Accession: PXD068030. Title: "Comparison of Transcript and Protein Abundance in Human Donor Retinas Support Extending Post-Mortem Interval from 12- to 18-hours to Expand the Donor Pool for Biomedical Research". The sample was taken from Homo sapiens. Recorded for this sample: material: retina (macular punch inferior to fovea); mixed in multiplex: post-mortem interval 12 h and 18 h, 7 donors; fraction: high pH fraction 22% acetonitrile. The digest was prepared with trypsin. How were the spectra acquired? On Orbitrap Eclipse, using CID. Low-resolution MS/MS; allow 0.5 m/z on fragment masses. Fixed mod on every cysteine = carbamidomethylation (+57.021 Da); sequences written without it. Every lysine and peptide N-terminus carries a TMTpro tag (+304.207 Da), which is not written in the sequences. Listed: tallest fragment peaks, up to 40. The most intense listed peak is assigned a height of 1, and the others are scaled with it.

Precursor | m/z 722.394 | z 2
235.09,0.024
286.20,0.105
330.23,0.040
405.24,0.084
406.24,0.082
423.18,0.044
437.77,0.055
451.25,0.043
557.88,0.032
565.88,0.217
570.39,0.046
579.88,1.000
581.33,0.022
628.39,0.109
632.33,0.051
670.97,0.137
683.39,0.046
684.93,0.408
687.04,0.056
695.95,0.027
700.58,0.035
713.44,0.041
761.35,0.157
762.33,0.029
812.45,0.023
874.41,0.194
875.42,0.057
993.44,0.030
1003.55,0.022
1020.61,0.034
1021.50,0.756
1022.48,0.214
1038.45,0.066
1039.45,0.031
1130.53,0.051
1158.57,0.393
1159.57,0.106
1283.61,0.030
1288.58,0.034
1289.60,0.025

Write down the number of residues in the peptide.
It contains 10 residues.

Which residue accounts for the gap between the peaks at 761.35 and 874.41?
gap=113.06; residue=leucine or isoleucine (L/I); residue mass=113.08

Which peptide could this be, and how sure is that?
TPEELFHPLG [0.99]

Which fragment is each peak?
286.20 = y3 | 405.24 = y4-H2O | 406.24 = b1 | 423.18 = y4 | 570.39 = y5 | 579.88 = b7^2+ | 628.39 = b8^2+ | 632.33 = b3 | 683.39 = y6 | 684.93 = b9^2+ | 713.44 = p-H2O^2+ | 761.35 = b4 | 762.33 = b4 M+1 | 812.45 = y7 | 874.41 = b5 | 875.42 = b5 M+1 | 993.44 = a6 | 1003.55 = b6-H2O | 1020.61 = y9-H2O | 1021.50 = b6 | 1022.48 = b6 M+1 | 1038.45 = y9 | 1039.45 = y9 M+1 | 1130.53 = a7 | 1158.57 = b7 | 1159.57 = b7 M+1

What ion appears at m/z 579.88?
The ion b7^2+ accounts for m/z 579.88: the first 7 residues (TPEELFH), charge 2+.

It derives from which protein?
Solute carrier family 2, facilitated glucose transporter member 1 (SLC2A1, P11166), residues 478 to 487.

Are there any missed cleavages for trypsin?
No, none.